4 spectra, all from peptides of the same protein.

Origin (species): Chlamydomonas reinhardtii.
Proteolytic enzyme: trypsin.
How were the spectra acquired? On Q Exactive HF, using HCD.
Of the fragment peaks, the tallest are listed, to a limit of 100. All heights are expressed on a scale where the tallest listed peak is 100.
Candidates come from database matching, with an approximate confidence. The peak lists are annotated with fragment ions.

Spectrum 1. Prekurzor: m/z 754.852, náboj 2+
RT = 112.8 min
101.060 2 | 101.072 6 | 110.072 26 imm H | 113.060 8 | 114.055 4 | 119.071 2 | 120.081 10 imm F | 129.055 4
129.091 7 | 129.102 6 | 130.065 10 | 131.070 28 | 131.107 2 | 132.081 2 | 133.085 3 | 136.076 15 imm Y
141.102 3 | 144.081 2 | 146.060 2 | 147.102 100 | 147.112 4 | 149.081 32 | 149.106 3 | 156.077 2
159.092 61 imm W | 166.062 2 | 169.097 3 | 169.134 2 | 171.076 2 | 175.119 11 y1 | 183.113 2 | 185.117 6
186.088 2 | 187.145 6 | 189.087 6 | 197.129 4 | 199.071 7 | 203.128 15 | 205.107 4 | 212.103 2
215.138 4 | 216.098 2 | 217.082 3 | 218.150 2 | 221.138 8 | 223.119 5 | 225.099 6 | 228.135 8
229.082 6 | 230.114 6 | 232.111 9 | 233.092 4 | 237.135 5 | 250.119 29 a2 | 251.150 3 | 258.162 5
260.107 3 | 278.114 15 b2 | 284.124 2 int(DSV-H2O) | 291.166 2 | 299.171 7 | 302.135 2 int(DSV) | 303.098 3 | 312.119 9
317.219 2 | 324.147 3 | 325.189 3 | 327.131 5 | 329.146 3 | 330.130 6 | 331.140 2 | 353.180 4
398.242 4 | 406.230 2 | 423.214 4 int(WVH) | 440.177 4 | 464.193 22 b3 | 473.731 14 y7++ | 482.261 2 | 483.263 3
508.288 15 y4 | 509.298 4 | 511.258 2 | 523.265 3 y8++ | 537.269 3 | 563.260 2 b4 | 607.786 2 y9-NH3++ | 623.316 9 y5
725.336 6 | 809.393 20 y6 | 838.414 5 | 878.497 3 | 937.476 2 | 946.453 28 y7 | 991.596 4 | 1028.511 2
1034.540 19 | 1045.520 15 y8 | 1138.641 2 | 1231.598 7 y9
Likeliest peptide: NYWVHWDSVFR
Assignment confidence: 90%

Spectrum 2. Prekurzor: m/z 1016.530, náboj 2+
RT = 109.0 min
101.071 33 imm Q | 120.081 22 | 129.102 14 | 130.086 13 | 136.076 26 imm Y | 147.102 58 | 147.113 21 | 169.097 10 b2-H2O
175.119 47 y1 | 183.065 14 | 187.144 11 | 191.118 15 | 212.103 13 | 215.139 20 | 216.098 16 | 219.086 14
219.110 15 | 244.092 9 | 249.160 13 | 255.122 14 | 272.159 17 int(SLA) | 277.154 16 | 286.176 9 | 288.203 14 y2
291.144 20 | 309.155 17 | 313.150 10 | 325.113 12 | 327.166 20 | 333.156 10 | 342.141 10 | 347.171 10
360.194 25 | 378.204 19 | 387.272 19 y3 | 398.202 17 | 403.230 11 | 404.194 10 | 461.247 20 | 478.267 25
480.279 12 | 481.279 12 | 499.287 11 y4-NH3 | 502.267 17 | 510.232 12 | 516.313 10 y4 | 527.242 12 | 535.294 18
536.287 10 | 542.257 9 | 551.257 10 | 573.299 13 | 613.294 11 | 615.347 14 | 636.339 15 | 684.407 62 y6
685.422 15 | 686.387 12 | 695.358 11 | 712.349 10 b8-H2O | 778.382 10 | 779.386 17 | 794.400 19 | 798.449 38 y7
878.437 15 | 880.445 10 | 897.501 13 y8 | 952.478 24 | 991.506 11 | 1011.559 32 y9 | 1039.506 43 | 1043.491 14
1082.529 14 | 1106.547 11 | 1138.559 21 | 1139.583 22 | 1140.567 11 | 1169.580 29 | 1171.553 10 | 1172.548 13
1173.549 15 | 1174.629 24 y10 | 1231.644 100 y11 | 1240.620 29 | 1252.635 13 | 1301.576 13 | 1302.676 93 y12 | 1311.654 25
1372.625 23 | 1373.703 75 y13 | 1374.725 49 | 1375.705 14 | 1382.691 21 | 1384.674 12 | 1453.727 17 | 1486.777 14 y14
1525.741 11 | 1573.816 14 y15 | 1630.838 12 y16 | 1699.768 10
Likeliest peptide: VSQSGSLAAGYNVNPAEVIR
Assignment confidence: 99%

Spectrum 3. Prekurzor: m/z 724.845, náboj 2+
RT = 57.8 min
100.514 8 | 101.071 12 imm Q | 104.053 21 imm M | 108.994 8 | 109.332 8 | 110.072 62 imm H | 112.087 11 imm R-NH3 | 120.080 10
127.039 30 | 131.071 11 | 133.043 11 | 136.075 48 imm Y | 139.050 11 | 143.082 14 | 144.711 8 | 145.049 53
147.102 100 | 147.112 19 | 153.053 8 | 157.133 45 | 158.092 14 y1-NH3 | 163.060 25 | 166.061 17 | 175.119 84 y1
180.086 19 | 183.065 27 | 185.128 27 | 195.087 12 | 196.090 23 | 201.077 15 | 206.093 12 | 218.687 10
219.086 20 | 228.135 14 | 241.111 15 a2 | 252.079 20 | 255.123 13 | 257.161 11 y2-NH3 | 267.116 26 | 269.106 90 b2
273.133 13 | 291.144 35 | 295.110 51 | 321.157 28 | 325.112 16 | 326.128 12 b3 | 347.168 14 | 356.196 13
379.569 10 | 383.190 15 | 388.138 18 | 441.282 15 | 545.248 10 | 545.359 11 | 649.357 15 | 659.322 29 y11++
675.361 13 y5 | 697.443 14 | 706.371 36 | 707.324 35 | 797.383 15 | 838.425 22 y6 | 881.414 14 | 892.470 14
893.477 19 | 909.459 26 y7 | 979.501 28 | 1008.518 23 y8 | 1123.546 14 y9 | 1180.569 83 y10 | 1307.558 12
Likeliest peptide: MHGDVAYQSWVR
Assignment confidence: 99%

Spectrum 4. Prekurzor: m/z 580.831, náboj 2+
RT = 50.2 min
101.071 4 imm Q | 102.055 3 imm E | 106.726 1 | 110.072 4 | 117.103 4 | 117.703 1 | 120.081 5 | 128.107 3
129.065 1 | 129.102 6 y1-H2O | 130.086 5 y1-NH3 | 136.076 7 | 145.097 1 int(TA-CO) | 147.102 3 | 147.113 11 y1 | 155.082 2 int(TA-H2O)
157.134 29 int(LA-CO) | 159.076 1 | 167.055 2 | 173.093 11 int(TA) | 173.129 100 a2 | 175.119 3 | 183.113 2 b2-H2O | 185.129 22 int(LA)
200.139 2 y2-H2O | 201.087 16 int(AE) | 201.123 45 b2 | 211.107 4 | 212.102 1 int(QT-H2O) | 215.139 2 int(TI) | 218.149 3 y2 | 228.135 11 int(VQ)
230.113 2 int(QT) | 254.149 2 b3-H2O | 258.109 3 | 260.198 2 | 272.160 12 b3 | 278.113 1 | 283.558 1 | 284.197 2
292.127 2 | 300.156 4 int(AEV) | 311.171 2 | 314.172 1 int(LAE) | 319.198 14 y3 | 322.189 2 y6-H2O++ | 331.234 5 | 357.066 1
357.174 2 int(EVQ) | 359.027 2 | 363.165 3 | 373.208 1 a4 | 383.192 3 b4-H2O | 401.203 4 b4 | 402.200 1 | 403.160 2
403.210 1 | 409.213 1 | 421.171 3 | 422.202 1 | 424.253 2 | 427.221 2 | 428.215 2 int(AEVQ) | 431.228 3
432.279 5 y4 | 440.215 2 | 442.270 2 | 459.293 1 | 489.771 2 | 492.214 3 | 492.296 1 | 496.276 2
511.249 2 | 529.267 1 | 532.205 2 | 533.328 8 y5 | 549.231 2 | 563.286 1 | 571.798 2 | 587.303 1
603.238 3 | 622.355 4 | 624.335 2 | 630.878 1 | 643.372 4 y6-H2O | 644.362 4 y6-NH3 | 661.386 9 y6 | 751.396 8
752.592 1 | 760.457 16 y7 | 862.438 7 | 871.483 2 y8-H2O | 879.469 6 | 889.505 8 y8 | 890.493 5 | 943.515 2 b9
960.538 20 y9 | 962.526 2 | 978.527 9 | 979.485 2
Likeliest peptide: SLAEVQTITAK
Assignment confidence: 99%

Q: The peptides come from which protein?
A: Fibrocystin-L (CHLRE_07g340450v5, A0A2K3DKH4).